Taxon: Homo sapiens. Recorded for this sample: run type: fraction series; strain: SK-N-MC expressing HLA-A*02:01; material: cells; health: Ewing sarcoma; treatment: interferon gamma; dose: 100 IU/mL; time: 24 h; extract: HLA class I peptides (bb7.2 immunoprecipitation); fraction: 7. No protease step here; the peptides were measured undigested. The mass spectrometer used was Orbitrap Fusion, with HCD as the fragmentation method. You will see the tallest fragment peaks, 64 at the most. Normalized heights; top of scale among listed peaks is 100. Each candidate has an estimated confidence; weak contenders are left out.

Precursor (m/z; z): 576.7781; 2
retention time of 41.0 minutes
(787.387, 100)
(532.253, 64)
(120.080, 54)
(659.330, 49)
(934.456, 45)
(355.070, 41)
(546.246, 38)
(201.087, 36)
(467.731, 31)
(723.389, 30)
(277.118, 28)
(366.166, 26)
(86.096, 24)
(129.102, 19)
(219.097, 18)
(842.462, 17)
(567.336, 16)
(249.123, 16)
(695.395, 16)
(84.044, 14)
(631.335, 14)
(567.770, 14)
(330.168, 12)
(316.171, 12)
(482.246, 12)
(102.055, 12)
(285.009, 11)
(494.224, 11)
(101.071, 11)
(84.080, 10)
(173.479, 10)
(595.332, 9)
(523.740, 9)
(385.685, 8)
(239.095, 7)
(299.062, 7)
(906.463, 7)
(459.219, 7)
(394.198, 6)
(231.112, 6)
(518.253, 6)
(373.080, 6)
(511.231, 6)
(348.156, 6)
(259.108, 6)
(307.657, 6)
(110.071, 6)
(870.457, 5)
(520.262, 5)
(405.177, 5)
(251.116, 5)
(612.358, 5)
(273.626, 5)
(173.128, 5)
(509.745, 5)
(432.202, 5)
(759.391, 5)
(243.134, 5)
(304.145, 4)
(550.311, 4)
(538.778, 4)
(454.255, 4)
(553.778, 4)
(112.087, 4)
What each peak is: y2 = 219.097; y3 = 366.166; y4 = 494.224; b2 = 304.145; b3 = 432.202; b4 = 546.246; b4²⁺ = 273.626; b5 = 659.330; b5²⁺ = 330.168; b6 = 787.387; b6²⁺ = 394.198; b7 = 934.456; b7²⁺ = 467.731; b8²⁺ = 532.253; y2-H2O = 201.087; y3-H2O = 348.156; b4-CH4SO = 482.246; b5-CH4SO = 595.332; b6-CH4SO = 723.389; b6-NH3²⁺ = 385.685; b7-CH4SO = 870.457; b7-NH3²⁺ = 459.219; b8-NH3²⁺ = 523.740; a4 = 518.253; a5 = 631.335; a6 = 759.391; a7 = 906.463; precursor-H2O²⁺ = 567.770; int. FE-CO = 249.123; int. FE-H2O = 259.108; int. FE = 277.118; int. QFE = 405.177; immonium E-H2O = 84.044; immonium L/I = 86.096; immonium Q = 101.071; immonium E = 102.055; immonium R-NH3 = 112.087; immonium F = 120.080
Top hit: RM[Oxidation]QNIQFEA, probability 0.99
PTMs: oxidation on M2; Precursor error: +2.0 ppm; Cleavages seen: 7 of 8; Protein's organism: Homo sapiens; Precursor neutral mass: 1151.542 Da; Stretches of unproven order: R1-M2